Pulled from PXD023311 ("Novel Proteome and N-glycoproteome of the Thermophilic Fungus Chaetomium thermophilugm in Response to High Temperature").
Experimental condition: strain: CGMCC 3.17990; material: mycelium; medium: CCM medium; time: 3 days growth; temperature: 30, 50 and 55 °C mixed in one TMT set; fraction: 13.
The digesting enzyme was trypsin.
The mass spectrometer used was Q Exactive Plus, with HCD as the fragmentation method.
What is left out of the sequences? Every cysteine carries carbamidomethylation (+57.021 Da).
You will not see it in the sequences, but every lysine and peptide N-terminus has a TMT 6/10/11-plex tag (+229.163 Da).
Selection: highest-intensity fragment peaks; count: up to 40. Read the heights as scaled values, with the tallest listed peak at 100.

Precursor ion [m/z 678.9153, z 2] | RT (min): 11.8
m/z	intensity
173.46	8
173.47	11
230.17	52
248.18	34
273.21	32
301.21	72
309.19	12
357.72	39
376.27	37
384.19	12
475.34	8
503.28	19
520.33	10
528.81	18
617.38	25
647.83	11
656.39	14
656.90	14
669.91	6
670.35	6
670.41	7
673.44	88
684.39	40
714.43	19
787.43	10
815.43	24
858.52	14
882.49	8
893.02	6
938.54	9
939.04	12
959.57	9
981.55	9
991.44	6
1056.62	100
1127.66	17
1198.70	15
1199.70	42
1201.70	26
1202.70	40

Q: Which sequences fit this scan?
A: {"APTGQPTVK": 0.99}

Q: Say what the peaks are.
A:
230.17 cleaved tag
273.21 a1
301.21 b1
376.27 y1
384.19 internal PTGQ
475.34 y2
528.81 y8²⁺
656.39 a5
669.91 prec-H2O²⁺
670.41 prec-NH3²⁺
673.44 y4
684.39 b5
858.52 y6
882.49 b7
959.57 y7
981.55 b8
1056.62 y8

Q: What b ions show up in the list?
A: b1, b5, b7 and b8.

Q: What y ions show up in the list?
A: y1, y2, y4, y6, y7 and y8.

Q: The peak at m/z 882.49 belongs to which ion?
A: Peak at m/z 882.49, assigned b7: the first 7 residues (APTGQPT), charge 1+.

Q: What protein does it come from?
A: LsmAD domain-containing protein (CTHT_0015730, G0S224, Chaetomium thermophilum), residues 319 to 327.